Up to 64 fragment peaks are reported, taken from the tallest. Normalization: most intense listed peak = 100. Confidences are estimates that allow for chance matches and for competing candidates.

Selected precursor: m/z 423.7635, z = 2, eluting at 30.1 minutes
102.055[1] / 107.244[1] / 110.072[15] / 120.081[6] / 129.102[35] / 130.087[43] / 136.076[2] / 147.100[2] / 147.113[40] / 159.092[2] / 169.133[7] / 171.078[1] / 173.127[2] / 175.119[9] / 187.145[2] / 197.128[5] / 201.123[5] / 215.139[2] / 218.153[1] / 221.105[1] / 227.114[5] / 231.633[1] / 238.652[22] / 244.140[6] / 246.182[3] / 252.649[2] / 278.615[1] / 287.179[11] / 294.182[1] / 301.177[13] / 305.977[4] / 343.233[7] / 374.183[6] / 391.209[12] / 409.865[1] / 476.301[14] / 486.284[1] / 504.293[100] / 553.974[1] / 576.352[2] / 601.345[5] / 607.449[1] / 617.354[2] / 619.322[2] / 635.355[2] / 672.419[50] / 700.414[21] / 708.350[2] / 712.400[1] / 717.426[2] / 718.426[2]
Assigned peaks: 147.113 [y1+ +K] | 246.182 [y2+ +V] | 343.233 [y3+ +P] | 244.140 [b2+ +SR] | 391.209 [b3+ +F] | 504.293 [b4+ +L] | 252.649 [b4++] | 601.345 [b5+ +P] | 301.177 [b5++] | 700.414 [b6+ +V] | 129.102 [y1-H2O+] | 130.087 [y1-NH3+] | 227.114 [b2-NH3+] | 374.183 [b3-NH3+] | 486.284 [b4-H2O+] | 476.301 [a4+] | 672.419 [a6+] | 169.133 [int. PV-CO] | 197.128 [int. PV] | 120.081 [immonium F]
First choice: SRFLPVK
P(correct): 98%
Calculated monoisotopic mass: 845.5123 Da
Precursor error: +0.1 ppm
Bond coverage: 5 of 6
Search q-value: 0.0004
Taxon: Homo sapiens
Measured neutral mass: 845.512 Da

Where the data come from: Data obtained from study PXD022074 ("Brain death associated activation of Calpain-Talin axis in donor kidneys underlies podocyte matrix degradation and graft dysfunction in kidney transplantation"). In terms of species, the sample is from Homo sapiens. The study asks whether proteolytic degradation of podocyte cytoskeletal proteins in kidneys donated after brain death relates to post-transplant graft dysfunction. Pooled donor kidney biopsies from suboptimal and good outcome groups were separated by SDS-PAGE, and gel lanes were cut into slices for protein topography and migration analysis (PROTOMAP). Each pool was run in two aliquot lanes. Experimental condition: run type: fraction series; material: kidney cortex biopsy, pooled; fraction: gel slice 13. Peptides were produced with trypsin as the protease. Instrument | Q Exactive HF.